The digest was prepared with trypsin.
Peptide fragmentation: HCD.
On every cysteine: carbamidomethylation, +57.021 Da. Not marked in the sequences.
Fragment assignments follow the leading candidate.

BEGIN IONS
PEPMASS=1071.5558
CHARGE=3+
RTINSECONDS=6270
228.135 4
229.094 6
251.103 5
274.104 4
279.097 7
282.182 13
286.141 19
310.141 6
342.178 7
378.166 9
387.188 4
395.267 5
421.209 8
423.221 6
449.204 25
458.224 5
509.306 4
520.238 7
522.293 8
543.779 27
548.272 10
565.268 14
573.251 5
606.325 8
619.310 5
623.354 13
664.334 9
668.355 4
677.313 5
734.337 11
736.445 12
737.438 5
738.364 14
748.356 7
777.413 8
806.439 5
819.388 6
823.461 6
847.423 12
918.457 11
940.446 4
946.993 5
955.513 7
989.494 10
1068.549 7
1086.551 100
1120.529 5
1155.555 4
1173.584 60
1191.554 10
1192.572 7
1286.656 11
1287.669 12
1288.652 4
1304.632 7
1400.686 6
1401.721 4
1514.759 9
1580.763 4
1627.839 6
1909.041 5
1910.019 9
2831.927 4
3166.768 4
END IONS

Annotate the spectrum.
int(LN) = 228.135, int(NN) = 229.094, int(DY-CO) = 251.103, int(ASD) = 274.104, int(DY) = 279.097, int(ALP) = 282.182, b3 = 286.141, int(PPD) = 310.141, int(LNN) = 342.178, int(VDY) = 378.166, int(DLAS) = 387.188, int(LPAI) = 395.267, a4 = 421.209, int(PPDI) = 423.221, b4 = 449.204, int(PAILN) = 509.306, int(PPDIV) = 522.293, y10++ = 543.779, b5 = 548.272, y5 = 565.268, b6 = 619.310, int(PAILNN) = 623.354, y6 = 664.334, b7 = 734.337, y7 = 777.413, b8 = 847.423, b9 = 918.457, y9 = 989.494, y10-H2O = 1068.549, y10 = 1086.551, y11 = 1173.584, b12 = 1191.554, y12 = 1286.656, y12 isotope = 1287.669, b13 = 1304.632, y14 = 1514.759, y15 = 1627.839

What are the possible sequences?
AVDYVADLASDALPAILNNLSPPDIVTDMAK, 0.99

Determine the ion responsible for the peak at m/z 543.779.
Peak m/z 543.779 -> y10++: the last 10 residues (PPDIVTDMAK), charge 2+.

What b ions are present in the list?
b3, b4, b5, b6, b7, b8, b9, b12 and b13.

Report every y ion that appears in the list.
y5, y6, y7, y9, y10, y11, y12, y14 and y15.

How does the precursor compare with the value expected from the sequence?
A theoretical m/z of 1071.5514 puts the error at +4.1 ppm.